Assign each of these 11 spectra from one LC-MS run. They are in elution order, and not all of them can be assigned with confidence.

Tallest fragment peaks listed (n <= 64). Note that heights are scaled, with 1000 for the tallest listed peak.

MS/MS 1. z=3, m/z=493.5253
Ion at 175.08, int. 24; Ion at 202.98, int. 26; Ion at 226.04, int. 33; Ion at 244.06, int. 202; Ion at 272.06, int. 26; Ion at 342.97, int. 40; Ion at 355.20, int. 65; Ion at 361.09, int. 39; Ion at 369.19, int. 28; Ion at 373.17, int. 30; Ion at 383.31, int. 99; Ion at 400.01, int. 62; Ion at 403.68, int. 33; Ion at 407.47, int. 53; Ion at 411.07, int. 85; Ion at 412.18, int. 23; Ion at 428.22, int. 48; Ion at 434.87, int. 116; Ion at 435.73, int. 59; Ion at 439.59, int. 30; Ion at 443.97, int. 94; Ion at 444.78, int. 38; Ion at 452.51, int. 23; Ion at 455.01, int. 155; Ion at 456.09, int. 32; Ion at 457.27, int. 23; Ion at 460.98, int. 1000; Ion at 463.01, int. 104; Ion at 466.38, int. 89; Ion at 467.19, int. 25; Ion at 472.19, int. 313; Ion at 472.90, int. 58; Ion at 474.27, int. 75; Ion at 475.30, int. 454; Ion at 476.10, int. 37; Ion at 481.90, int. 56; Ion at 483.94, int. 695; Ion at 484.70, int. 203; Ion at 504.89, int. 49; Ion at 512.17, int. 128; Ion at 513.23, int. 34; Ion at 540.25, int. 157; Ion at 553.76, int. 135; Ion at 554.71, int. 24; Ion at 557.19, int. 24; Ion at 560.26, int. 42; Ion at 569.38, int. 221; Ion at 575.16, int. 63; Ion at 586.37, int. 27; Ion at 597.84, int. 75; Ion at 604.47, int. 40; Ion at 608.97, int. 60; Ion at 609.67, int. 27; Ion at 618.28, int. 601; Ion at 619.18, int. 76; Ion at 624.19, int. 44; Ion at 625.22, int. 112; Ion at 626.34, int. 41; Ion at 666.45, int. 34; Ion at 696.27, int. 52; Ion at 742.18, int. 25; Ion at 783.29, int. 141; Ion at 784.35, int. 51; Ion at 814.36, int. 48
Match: M[+15.9949]HDSHLS[+79.9663]SDEPK
Assignment confidence: 0.95
Other possibilities: -
Mass error: -0.3 ppm
Peak labels:
precursor-H3PO4^3: 460.98
b10^2: 618.28
b10-H3PO4^2: 569.38
y2 or b4^2: 244.06
y9^2: 540.25
b9^2: 553.76
y10^2: 597.84
y5: 575.16
b3: 400.01
b9-H3PO4^2: 504.89
y7^2: 428.22
b5: 624.19
b7-H3PO4^2: 403.68
y3: 373.17
y6: 742.18

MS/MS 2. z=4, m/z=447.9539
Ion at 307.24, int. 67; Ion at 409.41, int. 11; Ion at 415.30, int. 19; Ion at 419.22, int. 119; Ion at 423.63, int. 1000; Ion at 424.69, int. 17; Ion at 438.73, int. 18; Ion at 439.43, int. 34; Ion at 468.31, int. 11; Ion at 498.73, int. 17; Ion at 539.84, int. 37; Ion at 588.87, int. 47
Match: S[+79.9663]KEEQELHDIHSTR
Assignment confidence: 0.45
Other possibilities: SKEEQELHDIHS[+79.9663]TR (prob. 0.10); SKEEQELHDIHST[+79.9663]R (prob. 0.05)
The site of the modification is ambiguous.
Peak labels (top candidate):
precursor-H3PO4^4: 423.63
y5^2: 307.24
b9^2: 588.87
b9-H3PO4^2: 539.84

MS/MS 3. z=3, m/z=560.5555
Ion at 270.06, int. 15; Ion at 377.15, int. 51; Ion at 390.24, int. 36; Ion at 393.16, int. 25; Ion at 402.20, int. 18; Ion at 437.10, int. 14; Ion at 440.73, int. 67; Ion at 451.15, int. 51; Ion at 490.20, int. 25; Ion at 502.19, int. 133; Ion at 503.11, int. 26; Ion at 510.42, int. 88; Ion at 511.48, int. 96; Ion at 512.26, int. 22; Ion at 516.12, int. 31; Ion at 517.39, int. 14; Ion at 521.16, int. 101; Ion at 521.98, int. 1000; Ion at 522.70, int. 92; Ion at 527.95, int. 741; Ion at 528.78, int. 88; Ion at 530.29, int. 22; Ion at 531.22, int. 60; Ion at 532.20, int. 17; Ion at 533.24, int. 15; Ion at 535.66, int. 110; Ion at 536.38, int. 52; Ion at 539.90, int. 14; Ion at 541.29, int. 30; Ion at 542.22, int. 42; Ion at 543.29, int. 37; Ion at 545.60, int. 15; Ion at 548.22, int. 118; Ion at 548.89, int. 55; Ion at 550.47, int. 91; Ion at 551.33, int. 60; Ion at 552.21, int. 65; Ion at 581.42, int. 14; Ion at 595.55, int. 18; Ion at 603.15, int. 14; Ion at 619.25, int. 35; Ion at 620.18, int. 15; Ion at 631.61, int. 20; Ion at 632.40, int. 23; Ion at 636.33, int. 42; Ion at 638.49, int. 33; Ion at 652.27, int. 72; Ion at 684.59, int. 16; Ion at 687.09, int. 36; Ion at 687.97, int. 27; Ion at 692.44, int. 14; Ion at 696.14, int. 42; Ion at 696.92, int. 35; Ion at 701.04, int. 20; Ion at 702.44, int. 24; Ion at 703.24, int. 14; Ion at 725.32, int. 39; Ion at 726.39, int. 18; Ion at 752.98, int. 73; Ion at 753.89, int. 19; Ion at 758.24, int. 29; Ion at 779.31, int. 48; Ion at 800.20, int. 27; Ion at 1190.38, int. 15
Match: T[+79.9663]PEDGGYTC[+57.0215]EITEK
Assignment confidence: 0.99
Other possibilities: -
Mass error: +0.8 ppm
Peak labels:
y8^2 or b9-H2O^2: 521.98
precursor-H3PO4^3: 527.95
y9^2: 550.47
b11^2: 652.27
y7^2: 440.73
b9^2: 531.22
y3: 377.15
b8^2: 451.15
y6: 779.31
y5: 619.25
b13-H2O^2: 758.24
b7: 800.20
y4: 490.20
b10: 1190.38
y5 M+1: 620.18

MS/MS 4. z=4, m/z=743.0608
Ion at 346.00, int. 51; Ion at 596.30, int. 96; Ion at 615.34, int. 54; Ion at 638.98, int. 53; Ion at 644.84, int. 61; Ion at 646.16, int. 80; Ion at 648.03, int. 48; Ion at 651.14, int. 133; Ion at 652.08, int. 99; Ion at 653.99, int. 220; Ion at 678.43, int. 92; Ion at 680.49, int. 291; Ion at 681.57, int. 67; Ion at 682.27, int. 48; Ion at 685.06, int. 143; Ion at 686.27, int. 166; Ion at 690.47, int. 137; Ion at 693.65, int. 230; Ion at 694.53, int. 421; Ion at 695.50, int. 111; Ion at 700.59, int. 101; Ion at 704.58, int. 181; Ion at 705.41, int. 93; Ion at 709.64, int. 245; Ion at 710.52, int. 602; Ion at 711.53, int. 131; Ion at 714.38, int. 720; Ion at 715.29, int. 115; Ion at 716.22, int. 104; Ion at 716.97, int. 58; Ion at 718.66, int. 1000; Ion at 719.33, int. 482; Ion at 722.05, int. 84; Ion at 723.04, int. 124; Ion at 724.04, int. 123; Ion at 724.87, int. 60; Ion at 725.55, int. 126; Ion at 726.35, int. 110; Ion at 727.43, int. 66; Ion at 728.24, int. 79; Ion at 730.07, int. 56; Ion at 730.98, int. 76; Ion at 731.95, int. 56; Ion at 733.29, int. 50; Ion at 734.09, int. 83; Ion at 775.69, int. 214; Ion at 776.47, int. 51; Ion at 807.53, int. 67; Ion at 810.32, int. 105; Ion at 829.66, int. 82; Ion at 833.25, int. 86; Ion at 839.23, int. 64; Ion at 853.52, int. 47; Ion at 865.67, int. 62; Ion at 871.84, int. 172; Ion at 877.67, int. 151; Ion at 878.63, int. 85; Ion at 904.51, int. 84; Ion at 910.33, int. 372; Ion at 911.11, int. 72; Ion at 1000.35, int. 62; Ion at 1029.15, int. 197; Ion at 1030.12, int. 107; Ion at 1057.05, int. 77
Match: LQDS[+79.9663]SDPDTGSEEEVSSRLS[+79.9663]PPHSPR
Assignment confidence: 0.30
Other possibilities: LQDSS[+79.9663]DPDTGSEEEVSSRLS[+79.9663]PPHSPR (prob. 0.25); LQDSSDPDT[+79.9663]GSEEEVSSRLS[+79.9663]PPHSPR (prob. 0.05); LQDSSDPDTGS[+79.9663]EEEVSSRLS[+79.9663]PPHSPR (prob. 0.05)
The site of the modification is ambiguous.
Peak labels (top candidate):
precursor-H3PO4^4: 718.66
y24^3: 910.33
y23^3: 871.84
y6: 690.47
y12^2: 700.59
b19^2: 1057.05
b18^2: 1000.35

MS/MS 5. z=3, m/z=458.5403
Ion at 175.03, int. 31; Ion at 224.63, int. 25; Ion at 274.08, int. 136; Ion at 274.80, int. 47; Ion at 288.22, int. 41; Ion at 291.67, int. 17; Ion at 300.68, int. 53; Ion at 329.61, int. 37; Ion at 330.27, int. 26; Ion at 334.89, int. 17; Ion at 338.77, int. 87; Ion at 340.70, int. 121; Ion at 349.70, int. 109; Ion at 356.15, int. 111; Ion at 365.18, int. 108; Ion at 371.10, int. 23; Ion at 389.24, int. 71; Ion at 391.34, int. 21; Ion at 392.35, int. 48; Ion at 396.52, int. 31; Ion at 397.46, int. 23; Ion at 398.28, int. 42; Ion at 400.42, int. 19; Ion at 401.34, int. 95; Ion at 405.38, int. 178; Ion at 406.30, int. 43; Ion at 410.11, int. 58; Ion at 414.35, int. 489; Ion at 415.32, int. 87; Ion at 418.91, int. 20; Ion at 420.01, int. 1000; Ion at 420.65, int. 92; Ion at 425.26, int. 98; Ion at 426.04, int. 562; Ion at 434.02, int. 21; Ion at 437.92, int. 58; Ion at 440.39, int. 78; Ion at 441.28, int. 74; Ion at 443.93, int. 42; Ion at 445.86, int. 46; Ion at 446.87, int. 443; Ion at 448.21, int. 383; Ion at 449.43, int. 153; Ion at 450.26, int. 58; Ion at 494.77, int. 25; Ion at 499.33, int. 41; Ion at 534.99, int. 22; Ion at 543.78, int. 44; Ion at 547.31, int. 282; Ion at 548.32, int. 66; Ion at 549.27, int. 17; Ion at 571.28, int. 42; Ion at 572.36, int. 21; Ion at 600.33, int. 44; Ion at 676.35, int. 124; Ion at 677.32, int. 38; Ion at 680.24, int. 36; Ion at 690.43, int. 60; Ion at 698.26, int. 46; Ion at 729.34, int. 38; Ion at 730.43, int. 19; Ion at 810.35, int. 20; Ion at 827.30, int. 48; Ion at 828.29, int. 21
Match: C[+57.0215]RS[+79.9663]LTEVC[+57.0215]LR
Assignment confidence: 0.99
Other possibilities: -
Mass error: -0.1 ppm
Peak labels:
precursor-H3PO4^3: 426.04
b6^2: 414.35
y3: 448.21
y4: 547.31
b6-H2O^2 or y9^3: 405.38
y4^2: 274.08
y5: 676.35
b5-H2O^2: 340.70
b5^2: 349.70
b6-H3PO4^2: 365.18
y5^2: 338.77
y6^2: 389.24
y4 M+1: 548.32
b5-H3PO4^2: 300.68
b6: 827.30
y7^2: 445.86
b5: 698.26
b8^2: 543.78
y2: 288.22
b4-H3PO4: 499.33
y5 M+1: 677.32
b6-H3PO4: 729.34
y1: 175.03
b8-H3PO4^2: 494.77
b6-H3PO4 M+1: 730.43

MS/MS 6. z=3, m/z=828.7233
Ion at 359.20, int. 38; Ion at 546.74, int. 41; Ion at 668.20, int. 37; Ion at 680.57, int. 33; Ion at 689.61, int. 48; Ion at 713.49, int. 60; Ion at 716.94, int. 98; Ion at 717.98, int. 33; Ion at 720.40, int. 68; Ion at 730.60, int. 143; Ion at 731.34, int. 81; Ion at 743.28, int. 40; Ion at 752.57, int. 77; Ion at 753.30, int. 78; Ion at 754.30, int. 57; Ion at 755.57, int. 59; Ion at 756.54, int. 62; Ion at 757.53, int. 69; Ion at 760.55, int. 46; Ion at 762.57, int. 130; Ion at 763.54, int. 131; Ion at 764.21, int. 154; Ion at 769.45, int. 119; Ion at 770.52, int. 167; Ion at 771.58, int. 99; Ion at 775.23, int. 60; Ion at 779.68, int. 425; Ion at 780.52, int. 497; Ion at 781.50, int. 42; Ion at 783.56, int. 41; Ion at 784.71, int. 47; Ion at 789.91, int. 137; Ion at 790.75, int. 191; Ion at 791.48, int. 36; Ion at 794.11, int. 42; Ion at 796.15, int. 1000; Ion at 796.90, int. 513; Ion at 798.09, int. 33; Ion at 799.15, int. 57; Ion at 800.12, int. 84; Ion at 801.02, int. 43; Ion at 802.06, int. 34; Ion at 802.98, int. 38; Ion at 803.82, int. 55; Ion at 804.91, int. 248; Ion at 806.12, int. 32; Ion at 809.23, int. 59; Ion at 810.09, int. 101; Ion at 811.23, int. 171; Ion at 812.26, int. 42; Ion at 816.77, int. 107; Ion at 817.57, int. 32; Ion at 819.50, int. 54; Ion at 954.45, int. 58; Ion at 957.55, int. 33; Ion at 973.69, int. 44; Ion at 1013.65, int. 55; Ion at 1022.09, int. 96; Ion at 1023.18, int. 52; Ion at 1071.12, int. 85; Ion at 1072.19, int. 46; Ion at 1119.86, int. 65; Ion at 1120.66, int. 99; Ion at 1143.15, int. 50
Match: LDNVGETRS[+79.9663]PQDRS[+79.9663]PILAEVK
Assignment confidence: 0.90
Other possibilities: LDNVGET[+79.9663]RSPQDRS[+79.9663]PILAEVK (prob. 0.05)
The site of the modification is ambiguous.
Mass error: +0.9 ppm
Peak labels (top candidate):
precursor-H3PO4^3: 796.15
y7: 769.45
y12^2: 716.94
y17^2: 1022.09
b19-H3PO4^2: 1071.12
y13^2: 800.12

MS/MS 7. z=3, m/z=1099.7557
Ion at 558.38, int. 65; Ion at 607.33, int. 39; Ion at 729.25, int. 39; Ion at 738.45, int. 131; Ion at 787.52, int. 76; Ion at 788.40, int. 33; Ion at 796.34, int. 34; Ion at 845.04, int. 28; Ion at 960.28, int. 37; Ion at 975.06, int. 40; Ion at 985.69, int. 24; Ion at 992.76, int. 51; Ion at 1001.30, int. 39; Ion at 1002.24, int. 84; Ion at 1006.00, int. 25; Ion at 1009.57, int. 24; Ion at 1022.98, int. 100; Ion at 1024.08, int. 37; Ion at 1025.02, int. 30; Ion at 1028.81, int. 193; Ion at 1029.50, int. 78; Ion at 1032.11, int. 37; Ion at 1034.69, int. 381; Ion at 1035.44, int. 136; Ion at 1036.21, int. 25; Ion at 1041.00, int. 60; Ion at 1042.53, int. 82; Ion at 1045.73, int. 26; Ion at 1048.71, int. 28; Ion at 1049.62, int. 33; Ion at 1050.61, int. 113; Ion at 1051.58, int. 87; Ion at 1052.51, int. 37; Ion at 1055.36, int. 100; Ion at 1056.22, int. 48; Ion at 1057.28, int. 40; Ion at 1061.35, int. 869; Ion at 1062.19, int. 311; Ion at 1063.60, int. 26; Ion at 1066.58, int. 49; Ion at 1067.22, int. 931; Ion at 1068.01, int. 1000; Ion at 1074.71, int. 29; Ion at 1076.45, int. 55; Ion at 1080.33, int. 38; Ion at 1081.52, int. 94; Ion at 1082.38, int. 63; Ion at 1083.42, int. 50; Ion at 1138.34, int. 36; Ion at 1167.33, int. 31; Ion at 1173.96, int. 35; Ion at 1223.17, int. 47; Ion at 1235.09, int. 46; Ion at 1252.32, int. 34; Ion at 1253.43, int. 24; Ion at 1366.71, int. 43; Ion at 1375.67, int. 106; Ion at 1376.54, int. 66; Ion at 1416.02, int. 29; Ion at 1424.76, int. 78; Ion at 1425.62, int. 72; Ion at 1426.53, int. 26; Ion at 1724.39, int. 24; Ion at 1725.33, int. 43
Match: GPAGS[+79.9663]PC[+57.0215]EEGDDVEEDGTSDLRDEAS[+79.9663]SVTR
Assignment confidence: 0.35
Other possibilities: GPAGS[+79.9663]PC[+57.0215]EEGDDVEEDGTSDLRDEASS[+79.9663]VTR (prob. 0.35); GPAGS[+79.9663]PC[+57.0215]EEGDDVEEDGTSDLRDEASSVT[+79.9663]R (prob. 0.15)
The site of the modification is ambiguous.
Peak labels (top candidate):
precursor-H3PO4^3: 1067.22
y14-H3PO4^2 or b8-H3PO4: 738.45
b21-H3PO4^2: 1050.61
y25-H3PO4^2: 1375.67
y28-H2O^3 or b20^2: 1042.53
y25^2: 1424.76
y14^2: 787.52
y10-H3PO4^2: 558.38
b23^2: 1235.09
y19-H3PO4^2: 1032.11
b12: 1252.32
y15^2: 845.04

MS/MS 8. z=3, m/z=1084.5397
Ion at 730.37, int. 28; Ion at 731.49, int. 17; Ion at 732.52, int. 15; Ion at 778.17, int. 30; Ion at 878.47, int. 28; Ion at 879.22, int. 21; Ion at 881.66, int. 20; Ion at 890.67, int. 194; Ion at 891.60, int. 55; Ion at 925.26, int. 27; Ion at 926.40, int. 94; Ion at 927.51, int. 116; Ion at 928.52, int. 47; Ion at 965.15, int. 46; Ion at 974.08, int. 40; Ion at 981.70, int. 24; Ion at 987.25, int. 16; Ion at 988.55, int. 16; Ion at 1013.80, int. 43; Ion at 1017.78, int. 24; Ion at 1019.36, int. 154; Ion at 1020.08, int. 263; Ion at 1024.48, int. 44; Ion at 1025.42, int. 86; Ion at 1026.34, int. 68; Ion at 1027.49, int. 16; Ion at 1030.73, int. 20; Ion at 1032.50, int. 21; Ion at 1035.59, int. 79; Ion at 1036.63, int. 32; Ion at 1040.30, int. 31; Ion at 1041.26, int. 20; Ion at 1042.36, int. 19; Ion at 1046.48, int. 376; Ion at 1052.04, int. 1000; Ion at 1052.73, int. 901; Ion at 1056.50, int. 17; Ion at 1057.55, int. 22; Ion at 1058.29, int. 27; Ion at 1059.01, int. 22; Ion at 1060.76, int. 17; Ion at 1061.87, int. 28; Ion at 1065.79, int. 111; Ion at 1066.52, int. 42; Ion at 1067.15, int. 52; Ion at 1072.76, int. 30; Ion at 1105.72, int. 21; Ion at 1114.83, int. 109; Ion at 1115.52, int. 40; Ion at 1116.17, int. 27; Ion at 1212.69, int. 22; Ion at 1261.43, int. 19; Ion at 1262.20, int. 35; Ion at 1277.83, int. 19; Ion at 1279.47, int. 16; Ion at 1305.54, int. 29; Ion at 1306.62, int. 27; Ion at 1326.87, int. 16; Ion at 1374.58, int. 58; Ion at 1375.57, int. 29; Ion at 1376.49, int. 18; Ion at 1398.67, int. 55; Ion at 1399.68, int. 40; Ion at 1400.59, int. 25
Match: MNQLLS[+79.9663]RTPALS[+79.9663]PQRPLTTQQPQSGTLK
Assignment confidence: 0.60
Other possibilities: MNQLLSRT[+79.9663]PALS[+79.9663]PQRPLTTQQPQSGTLK (prob. 0.30)
The site of the modification is ambiguous.
Peak labels (top candidate):
precursor-H3PO4^3: 1052.04
y16^2: 890.67
y20-H3PO4^2 or y19^2: 1065.79
y20^2: 1114.83
b8-H3PO4: 926.40
y13: 1398.67
b8: 1024.48
y13 M+1: 1399.68
y17^2: 974.08
y14^2: 778.17
b11: 1305.54
y7: 730.37
b15-H3PO4^2: 878.47
b11 M+1: 1306.62
y21-H3PO4^2: 1116.17
y18-H3PO4^2: 981.70
b21-H3PO4^2: 1212.69
b17^2: 1032.50
y7 M+1: 731.49

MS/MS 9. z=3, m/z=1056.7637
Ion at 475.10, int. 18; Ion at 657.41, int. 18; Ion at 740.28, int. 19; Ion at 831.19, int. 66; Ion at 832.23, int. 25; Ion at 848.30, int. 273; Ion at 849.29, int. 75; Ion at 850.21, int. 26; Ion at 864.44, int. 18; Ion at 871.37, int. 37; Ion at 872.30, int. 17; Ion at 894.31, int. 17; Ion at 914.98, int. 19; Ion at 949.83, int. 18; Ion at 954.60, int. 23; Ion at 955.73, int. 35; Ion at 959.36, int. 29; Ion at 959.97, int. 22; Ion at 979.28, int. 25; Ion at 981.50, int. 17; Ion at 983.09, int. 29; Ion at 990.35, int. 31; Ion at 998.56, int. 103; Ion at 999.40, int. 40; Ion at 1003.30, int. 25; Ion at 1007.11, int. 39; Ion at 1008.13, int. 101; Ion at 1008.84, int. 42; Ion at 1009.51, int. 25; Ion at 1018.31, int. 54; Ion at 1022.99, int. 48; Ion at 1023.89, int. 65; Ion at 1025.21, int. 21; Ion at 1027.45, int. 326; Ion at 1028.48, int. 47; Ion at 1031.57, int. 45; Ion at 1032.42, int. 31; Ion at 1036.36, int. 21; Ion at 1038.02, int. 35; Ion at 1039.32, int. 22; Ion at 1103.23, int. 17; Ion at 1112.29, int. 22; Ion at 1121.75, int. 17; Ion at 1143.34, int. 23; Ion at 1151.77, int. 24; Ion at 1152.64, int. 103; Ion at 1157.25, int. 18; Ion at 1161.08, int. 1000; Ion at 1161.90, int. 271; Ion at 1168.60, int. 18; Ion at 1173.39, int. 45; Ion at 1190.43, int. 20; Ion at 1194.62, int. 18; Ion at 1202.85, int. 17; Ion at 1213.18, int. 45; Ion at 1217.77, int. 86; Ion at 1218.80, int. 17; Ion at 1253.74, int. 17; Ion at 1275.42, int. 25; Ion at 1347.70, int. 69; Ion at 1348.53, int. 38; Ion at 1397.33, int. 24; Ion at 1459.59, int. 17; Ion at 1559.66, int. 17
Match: NC[+57.0215]EAPYIPEVSS[+79.9663]PTDTSNFDVDDDC[+57.0215]LK
Assignment confidence: 0.60
Other possibilities: NC[+57.0215]EAPYIPEVS[+79.9663]SPTDTSNFDVDDDC[+57.0215]LK (prob. 0.25)
The site of the modification is ambiguous.
Peak labels (top candidate):
y20^2: 1161.08
b7: 848.30
y17^2: 998.56
y21^2: 1217.77
b7 M+1: 849.29
y23^2: 1347.70
b10: 1173.39
y8: 979.28

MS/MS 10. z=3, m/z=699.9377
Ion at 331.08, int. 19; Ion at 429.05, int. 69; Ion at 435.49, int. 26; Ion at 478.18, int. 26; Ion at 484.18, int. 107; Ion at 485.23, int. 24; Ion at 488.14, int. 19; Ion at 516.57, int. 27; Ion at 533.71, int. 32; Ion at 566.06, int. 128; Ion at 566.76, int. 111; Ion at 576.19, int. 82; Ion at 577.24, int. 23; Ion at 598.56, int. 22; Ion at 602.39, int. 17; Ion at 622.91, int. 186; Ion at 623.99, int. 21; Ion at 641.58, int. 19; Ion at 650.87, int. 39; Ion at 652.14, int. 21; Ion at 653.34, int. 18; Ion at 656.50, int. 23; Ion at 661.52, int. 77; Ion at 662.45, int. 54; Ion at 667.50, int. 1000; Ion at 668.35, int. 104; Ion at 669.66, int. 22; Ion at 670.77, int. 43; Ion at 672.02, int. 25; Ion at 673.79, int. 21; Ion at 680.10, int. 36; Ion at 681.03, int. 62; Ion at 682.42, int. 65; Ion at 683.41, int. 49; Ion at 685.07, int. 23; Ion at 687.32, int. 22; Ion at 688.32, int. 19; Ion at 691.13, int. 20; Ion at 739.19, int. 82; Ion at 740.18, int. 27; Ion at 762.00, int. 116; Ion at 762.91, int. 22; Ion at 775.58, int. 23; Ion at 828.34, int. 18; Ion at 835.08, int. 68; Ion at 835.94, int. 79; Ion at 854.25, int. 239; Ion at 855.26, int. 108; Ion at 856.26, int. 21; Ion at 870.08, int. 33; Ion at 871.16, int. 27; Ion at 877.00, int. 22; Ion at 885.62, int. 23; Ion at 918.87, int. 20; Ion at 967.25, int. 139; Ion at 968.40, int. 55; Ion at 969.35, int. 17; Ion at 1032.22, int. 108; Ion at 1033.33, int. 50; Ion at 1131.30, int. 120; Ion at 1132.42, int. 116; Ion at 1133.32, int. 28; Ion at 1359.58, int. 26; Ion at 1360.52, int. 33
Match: ADGDWDDQEVLDYFS[+79.9663]DK
Assignment confidence: 0.99
Other possibilities: -
Mass error: +1.2 ppm
Peak labels:
precursor-H3PO4^3: 667.50
y6: 854.25
b11^2: 622.91
y7: 967.25
b10^2: 566.06
b10: 1131.30
b13^2: 762.00
b9: 1032.22
y6 M+1: 855.26
y7^2: 484.18
y5: 739.19
y4: 576.19
y3: 429.05
b9 M+1: 1033.33
y11-H3PO4^2: 670.77
b12^2: 680.10
y8^2: 533.71
b9^2: 516.57
y5 M+1: 740.18
b12: 1359.58
y4-H3PO4: 478.18
y4 M+1: 577.24
y3-H3PO4: 331.08

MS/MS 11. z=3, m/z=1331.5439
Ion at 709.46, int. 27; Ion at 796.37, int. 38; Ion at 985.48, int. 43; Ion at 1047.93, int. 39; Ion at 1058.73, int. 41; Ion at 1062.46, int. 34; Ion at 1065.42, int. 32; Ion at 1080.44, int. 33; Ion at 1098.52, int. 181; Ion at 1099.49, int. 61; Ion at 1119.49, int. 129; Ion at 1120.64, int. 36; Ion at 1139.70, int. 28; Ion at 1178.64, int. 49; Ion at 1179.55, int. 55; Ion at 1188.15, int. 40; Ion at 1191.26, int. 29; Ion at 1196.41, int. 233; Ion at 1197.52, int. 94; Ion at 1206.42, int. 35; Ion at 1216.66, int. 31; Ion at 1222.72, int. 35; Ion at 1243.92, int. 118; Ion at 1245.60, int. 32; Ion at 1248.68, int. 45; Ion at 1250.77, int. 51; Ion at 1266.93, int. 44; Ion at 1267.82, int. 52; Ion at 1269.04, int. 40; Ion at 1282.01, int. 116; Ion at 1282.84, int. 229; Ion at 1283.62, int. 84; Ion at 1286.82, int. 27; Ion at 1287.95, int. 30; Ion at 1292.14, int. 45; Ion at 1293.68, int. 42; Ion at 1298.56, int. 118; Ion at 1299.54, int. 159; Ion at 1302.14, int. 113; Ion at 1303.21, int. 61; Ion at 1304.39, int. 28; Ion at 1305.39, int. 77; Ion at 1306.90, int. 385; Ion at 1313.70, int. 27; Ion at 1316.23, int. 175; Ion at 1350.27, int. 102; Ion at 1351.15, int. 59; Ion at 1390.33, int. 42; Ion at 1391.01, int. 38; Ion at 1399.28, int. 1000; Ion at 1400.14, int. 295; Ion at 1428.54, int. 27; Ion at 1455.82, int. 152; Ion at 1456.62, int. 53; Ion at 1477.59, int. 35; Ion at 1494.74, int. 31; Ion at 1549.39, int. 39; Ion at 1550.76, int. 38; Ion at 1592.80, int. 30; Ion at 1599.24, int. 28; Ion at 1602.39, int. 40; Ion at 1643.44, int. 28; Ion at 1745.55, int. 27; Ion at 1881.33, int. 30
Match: LPQS[+79.9663]GSQSSMIPS[+79.9663]PPEDDEEEDNDEPLLSGFGDVSK
Assignment confidence: 0.30
Other possibilities: LPQSGS[+79.9663]QSSMIPS[+79.9663]PPEDDEEEDNDEPLLSGFGDVSK (prob. 0.30); LPQSGSQS[+79.9663]SMIPS[+79.9663]PPEDDEEEDNDEPLLSGFGDVSK (prob. 0.20); LPQSGSQSS[+79.9663]MIPS[+79.9663]PPEDDEEEDNDEPLLSGFGDVSK (prob. 0.05)
The site of the modification is ambiguous.
Peak labels (top candidate):
y25^2: 1399.28
b23-H2O^2: 1306.90
b11: 1196.41
b11-H3PO4: 1098.52
y26^2: 1455.82
y11: 1119.49
y25-H3PO4^2 or y24^2: 1350.27
b11 M+1: 1197.52
b11-H3PO4 M+1: 1099.49
b11-NH3: 1179.55
y12: 1248.68
b10-H3PO4: 985.48
b12: 1293.68
y19^2: 1047.93
y8: 796.37
y11 M+1: 1120.64
b10-H2O: 1065.42
y15: 1592.80
y7: 709.46

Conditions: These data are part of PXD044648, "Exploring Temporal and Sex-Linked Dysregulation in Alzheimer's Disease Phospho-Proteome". Sample species: Mus musculus. The sample: material: hippocampus; time: 9 months of age; extract: TiO2-enriched phosphopeptides. Proteins were cut into peptides with trypsin. Acquisition: CID on LTQ Orbitrap Elite. Fragments were measured at unit resolution, so match them within 0.5 m/z.